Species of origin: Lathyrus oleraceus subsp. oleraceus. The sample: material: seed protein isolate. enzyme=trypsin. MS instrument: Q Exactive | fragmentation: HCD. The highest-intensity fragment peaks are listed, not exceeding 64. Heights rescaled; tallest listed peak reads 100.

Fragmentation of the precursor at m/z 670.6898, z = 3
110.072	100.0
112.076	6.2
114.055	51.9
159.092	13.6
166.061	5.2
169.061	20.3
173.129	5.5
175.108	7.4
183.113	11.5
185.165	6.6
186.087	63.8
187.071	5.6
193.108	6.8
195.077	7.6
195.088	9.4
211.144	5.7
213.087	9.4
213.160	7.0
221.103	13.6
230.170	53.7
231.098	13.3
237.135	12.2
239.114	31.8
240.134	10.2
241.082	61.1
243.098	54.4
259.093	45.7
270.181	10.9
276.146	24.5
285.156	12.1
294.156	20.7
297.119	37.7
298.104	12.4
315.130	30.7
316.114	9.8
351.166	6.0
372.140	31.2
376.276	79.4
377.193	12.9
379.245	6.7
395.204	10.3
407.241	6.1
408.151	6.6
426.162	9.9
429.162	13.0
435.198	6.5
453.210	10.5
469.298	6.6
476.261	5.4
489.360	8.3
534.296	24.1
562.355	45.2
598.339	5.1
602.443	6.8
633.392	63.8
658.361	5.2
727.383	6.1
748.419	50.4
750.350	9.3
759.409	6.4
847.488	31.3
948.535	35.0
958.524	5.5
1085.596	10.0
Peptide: (ac)-AEEGQVIGVHTVDAWK(tmt) 99%
PTMs: acetylation on the N-terminus and a TMT 6/10/11-plex tag on K16 | Elemental formula: C87[13C]4H141N22[15N]O28 | Monoisotopic mass: 2009.0421 Da | Matched intensity: 83% | Backbone bonds with an ion: 11 of 15 | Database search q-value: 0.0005 | Protein: Thioredoxin h (KIW84_050489, Q8GUR9) | Precursor neutral mass: 2009.048 Da | Order not fixed by the main ion series: Q5-V9
Peak identities:
110.072	imm H
114.055	b1
159.092	imm W
169.061	int(EG-18)
185.165	int(VI-28)
186.087	int(GQ)
187.071	int(EG)
213.160	int(VI)
221.103	int(HT-18)
230.170	cleaved tag
231.098	int(EE-28)
237.135	int(VH)
239.114	int(HT)
241.082	int(EE-18)
243.098	b2
259.093	int(EE)
270.181	int(VIG)
285.156	int(GQV)
294.156	int(GVH)
297.119	int(EGQ-18)
298.104	int(EEG-18)
315.130	int(EGQ)
316.114	int(EEG)
372.140	b3
376.276	y1
395.204	int(GVHT)
407.241	int(IGVH)
429.162	b4
453.210	int(HTVD)
534.296	y7-18(2+)
562.355	y2
633.392	y3
748.419	y4
847.488	y5
948.535	y6
1085.596	y7